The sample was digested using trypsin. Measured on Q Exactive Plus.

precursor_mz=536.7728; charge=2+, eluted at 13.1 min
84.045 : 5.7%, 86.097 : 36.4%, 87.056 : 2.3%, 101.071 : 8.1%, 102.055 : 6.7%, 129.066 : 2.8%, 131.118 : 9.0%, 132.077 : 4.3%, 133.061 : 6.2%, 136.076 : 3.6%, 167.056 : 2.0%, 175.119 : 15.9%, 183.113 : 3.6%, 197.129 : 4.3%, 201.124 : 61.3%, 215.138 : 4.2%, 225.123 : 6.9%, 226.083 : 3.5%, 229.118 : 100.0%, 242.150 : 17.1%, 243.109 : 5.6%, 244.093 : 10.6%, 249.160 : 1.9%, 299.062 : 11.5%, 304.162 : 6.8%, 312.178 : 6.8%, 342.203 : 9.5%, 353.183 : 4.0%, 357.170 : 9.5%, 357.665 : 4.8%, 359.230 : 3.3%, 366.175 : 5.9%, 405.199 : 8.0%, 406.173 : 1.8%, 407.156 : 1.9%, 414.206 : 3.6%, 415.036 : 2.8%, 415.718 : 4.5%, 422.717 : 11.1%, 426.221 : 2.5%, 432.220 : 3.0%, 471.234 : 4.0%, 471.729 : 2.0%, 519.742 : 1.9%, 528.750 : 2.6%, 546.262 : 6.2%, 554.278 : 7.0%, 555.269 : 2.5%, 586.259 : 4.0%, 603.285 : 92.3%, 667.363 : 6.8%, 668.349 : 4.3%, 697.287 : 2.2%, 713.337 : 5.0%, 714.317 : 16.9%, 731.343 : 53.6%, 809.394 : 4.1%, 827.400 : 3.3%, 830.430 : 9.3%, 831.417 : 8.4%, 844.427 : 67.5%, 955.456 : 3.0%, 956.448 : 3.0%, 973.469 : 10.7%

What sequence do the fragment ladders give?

The precursor appears at m/z 536.7728 with charge 2+; its neutral mass is 1071.531 Da.

y ions in order from the C-terminus, measured from water plus a proton (19.018):
y1 175.119: +156.101 = R
y2 304.162: +129.043 = E
y3 432.220: +128.058 = Q
y4 546.262: +114.042 = N
y5 603.285: +57.023 = G
y6 731.343: +128.058 = Q
y7 844.427: +113.084 = L/I
y8 973.469: +129.042 = E
What is left from the last y ion to MH+: 99.07 = V

b series, read from the N-terminus, starting from a proton (1.007):
b2 229.118: +228.111 = a gap consistent with D + L/I, or E + V, or M + P
b3 342.203: +113.085 = L/I

The spectrum is assigned to VELQGNQER, calculated mass 1071.531 Da. The mass differences alone cannot distinguish L from I.

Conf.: 0.99
Fragment assignments: 84.045 = imm. E-H2O | 86.097 = imm. L/I | 87.056 = imm. N | 101.071 = imm. Q | 102.055 = imm. E | 175.119 = y1 | 201.124 = a2 | 229.118 = b2 | 242.150 = internal LQ | 243.109 = internal NQ | 304.162 = y2 | 342.203 = b3 | 357.170 = y6-H2O++ | 357.665 = y6-NH3++ | 366.175 = y6++ | 414.206 = y3-H2O | 422.717 = y7++ | 432.220 = y3 | 546.262 = y4 | 586.259 = y5-NH3 | 603.285 = y5 | 713.337 = y6-H2O | 714.317 = y6-NH3 | 731.343 = y6 | 827.400 = y7-NH3 | 844.427 = y7 | 955.456 = y8-H2O | 956.448 = y8-NH3 | 973.469 = y8